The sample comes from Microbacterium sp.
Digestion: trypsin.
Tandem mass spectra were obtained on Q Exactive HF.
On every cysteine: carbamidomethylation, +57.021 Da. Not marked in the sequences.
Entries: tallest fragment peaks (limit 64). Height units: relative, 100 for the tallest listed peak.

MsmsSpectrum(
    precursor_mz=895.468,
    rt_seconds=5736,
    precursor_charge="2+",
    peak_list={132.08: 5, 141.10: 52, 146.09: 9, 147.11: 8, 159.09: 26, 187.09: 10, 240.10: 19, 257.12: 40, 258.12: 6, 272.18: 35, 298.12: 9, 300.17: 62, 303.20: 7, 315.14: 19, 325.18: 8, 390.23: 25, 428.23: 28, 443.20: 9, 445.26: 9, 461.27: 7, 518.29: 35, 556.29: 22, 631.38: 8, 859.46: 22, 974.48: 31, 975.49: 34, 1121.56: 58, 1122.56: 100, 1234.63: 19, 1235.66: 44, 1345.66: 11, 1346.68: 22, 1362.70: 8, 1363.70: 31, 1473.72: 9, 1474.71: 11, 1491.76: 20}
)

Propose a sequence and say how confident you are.
#1 IWQQIFDNNLGASGVK, probability 99%

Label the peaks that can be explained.
147.11 [y1]; 159.09 [imm. W]; 257.12 [int. QQ]; 272.18 [a2]; 300.17 [b2]; 303.20 [y3]; 315.14 [int. WQ]; 390.23 [y4]; 428.23 [b3]; 443.20 [int. WQQ]; 461.27 [y5]; 518.29 [y6]; 556.29 [b4]; 631.38 [y7]; 859.46 [y9]; 974.48 [y10]; 975.49 [y10 13C]; 1121.56 [y11]; 1234.63 [y12]; 1345.66 [y13-NH3]; 1362.70 [y13]; 1473.72 [y14-NH3]

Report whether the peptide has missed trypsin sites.
Missed cleavages: none.

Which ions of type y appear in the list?
y1, y3, y4, y5, y6, y7, y9, y10, y11, y12 and y13.